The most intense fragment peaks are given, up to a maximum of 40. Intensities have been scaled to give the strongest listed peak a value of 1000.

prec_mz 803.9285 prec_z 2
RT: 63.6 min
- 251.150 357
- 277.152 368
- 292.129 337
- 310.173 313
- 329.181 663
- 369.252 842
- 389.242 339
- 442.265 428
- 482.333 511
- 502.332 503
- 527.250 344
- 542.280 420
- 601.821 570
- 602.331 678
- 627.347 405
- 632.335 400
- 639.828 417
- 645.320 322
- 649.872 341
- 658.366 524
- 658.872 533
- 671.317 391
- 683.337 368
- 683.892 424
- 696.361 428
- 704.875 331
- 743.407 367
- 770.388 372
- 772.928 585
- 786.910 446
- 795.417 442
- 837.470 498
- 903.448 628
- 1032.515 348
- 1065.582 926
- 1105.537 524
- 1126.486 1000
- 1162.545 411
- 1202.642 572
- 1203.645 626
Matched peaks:
y3 +LEK	389.242
y4 +L	502.332
y7 +TAY	837.470
y9 +EV	1065.582
y10 +H	1202.642
y10^2	601.821
y11^2 +L	658.366
b2 +YQ	292.129
b4 +LH	542.280
b5 +E	671.317
b6 +V	770.388
b9 +TAY	1105.537
prec-NH3^2	795.417
y11^2 iso1	658.872
y10 iso1	1203.645
First choice: YQLHEVTAYLLEK
Chance of being right: 0.99
Modifications: none
Elemental formula: C75H115N17O22
Monoisotopic mass: 1605.8403 Da
Matched intensity: 39%
Backbone bonds with an ion: 7 of 12
Measured neutral mass: 1605.842 Da
Residues whose order the peaks leave open: Y1-Q2, T7-Y9, L11-K13

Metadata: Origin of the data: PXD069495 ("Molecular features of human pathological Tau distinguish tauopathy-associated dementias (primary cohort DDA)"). Species of origin: Homo sapiens. Sample details: material: cerebral cortex; clinical group: chronic traumatic encephalopathy; extract: sarkosyl-insoluble fraction. Proteins were subjected to digestion with trypsin. Instrument for these spectra: timsTOF Pro.